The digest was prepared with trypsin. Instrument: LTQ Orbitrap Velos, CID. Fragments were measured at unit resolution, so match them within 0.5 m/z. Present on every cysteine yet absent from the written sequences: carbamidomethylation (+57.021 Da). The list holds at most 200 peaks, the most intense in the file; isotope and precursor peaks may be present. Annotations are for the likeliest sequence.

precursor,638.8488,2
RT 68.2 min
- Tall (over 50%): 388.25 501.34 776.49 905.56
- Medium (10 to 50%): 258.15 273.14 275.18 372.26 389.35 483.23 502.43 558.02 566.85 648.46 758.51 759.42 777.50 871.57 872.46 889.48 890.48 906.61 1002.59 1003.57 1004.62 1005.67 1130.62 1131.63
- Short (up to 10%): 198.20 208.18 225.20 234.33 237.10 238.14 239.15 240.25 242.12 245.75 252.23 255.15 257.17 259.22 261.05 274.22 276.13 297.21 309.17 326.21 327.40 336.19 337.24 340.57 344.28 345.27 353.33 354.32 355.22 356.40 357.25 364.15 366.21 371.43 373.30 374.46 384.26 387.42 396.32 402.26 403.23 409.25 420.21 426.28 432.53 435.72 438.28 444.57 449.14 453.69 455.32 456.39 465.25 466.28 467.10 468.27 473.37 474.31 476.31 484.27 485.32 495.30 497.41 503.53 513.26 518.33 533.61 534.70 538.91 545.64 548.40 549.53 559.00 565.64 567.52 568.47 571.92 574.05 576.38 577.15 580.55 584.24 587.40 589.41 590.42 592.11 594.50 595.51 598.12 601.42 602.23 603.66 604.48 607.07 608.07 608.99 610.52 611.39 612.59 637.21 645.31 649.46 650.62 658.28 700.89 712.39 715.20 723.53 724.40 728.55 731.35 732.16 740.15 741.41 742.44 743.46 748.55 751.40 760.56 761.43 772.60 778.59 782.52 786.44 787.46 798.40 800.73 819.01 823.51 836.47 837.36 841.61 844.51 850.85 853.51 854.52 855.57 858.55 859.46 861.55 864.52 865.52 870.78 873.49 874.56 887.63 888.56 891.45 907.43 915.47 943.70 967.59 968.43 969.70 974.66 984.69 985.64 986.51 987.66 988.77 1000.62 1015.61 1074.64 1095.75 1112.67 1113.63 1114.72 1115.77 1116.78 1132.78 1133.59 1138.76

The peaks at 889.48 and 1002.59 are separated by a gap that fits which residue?
Taking the difference yields 113.11, in agreement with leucine or isoleucine (L/I), residue mass 113.08.

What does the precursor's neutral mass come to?
Taking the proton mass 1.00728 off the m/z and then multiplying by 2 gives 1275.683 Da.

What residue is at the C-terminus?
It is lysine (K).

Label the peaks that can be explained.
m/z 255.15: b3-18
m/z 257.17: y2-18
m/z 258.15: y2-17
m/z 273.14: b3
m/z 275.18: y2
m/z 344.28: a4
m/z 354.32: b4-18
m/z 372.26: b4
m/z 373.30: b4 M+1
m/z 388.25: y3
m/z 389.35: y3 M+1
m/z 483.23: b5-18
m/z 501.34: y4
m/z 502.43: y4 M+1
m/z 558.02: y9-18(2+)
m/z 566.85: y9(2+)
m/z 610.52: y10(2+)
m/z 611.39: b6-18
m/z 648.46: y5
m/z 649.46: y5 M+1
m/z 758.51: y6-18 or b7-18
m/z 759.42: b7-17 or y6-17
m/z 776.49: y6
m/z 777.50: y6 M+1
m/z 887.63: y7-18
m/z 888.56: y7-17
m/z 889.48: b8
m/z 890.48: b8 M+1
m/z 905.56: y7
m/z 906.61: y7 M+1
m/z 987.66: y8-17
m/z 988.77: y8-17 M+1
m/z 1002.59: b9
m/z 1003.57: b9 M+1
m/z 1004.62: y8
m/z 1005.67: y8 M+1
m/z 1112.67: b10-18
m/z 1130.62: b10
m/z 1131.63: b10 M+1

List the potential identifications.
GSQVEQFLIQK (confident, 99%)

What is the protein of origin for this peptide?
ATP F0F1 synthase subunit alpha (FEF30_02985, A0ABD4SWP4, Mesomycoplasma hyopneumoniae), residues 391 to 401; the same sequence is also encoded elsewhere (other genes: 1).

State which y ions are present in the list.
y2, y3, y4, y5, y6, y7, y8, y9 and y10.

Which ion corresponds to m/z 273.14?
The peak at m/z 273.14 is b3: the first 3 residues (GSQ), charge 1+.